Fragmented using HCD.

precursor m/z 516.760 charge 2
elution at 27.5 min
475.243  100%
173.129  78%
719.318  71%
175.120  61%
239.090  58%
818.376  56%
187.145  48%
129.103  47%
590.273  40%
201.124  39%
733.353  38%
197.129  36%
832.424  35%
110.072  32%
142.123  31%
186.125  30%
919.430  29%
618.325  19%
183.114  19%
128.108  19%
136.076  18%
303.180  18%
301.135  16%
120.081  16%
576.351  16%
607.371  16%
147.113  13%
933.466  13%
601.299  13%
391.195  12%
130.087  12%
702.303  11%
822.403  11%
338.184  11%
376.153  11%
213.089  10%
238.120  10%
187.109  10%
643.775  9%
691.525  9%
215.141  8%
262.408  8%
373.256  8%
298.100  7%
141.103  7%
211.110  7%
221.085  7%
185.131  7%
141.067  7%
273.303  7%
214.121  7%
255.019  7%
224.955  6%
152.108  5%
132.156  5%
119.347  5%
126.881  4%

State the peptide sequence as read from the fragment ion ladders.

The precursor ion at m/z 516.760 carries charge 2+, so its neutral mass is 1031.505 Da.

y ladder, read from the C-terminal end, beginning with water plus a proton (19.018):
y1 175.120: +156.102 = R
y2 338.184: +163.064 = Y
y3 475.243: +137.059 = H
y4 590.273: +115.030 = D
y5 719.318: +129.045 = E
y6 818.376: +99.058 = V
y7 919.430: +101.054 = T
MH+ exceeds the last y ion by 113.08, corresponding to L/I

With a calculated mass of 1031.504 Da, ITVEDHYR is the matched peptide. These steps cannot tell L from I.

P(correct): 99%
Ions assigned:
175.12 y1
338.18 y2
475.24 y3
590.27 y4
719.32 y5
818.38 y6
919.43 y7
215.14 b2
197.13 b2-H2O
187.15 a2
173.13 internal-TV-CO
183.11 internal-TV-H2O
201.12 internal-TV
110.07 H immonium
136.08 Y immonium